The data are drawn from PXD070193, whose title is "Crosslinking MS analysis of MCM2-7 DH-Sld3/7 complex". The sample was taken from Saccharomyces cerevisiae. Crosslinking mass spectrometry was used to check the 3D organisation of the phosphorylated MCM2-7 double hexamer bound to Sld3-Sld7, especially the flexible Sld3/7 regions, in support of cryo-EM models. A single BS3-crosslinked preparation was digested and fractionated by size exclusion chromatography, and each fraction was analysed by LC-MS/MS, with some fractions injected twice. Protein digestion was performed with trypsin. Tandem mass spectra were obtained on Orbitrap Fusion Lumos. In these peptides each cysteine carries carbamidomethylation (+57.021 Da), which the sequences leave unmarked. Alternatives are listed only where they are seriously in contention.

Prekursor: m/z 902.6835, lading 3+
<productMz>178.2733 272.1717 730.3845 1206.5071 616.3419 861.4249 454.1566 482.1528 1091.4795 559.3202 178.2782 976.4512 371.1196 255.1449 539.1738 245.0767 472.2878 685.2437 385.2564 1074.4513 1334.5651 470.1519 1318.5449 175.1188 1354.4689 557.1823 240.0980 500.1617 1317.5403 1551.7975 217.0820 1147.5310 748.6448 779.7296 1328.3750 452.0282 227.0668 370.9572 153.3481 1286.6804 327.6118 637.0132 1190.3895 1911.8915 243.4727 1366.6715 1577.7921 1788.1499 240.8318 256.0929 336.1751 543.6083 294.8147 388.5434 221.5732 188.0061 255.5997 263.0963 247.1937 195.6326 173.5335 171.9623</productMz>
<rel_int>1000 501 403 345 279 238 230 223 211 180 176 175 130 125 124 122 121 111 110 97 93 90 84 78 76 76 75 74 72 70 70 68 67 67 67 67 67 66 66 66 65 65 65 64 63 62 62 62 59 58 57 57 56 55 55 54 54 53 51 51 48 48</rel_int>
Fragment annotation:
m/z 175.1188: y1
m/z 217.0820: b2
m/z 227.0668: D(-18.01)E internal
m/z 245.0767: DE internal
m/z 255.1449: y2-17
m/z 256.0929: b3-18
m/z 272.1717: y2
m/z 371.1196: b4
m/z 385.2564: y3
m/z 472.2878: y4
m/z 482.1528: b5-18
m/z 500.1617: b5
m/z 539.1738: b6-18
m/z 557.1823: b6
m/z 559.3202: y5
m/z 616.3419: y6
m/z 685.2437: b7
m/z 730.3845: y7
m/z 861.4249: y8
m/z 976.4512: y9
m/z 1074.4513: y10-17
m/z 1091.4795: y10
m/z 1206.5071: y11
m/z 1317.5403: y12-17
m/z 1318.5449: y12-17 M+1
m/z 1334.5651: y12
m/z 1354.4689: b13-18
Hits:
1. SEGD(-18.01)EGQADEDEQQDDDMNGSSLPR (0.60)
2. SEGDE(-18.01)GQADEDEQQDDDMNGSSLPR (0.15)
3. S(-18.01)EGDEGQADEDEQQDDDMNGSSLPR (0.05)
4. SE(-18.01)GDEGQADEDEQQDDDMNGSSLPR (0.05)
The site of the modification is ambiguous.
Precursor neutral mass: 2705.029 Da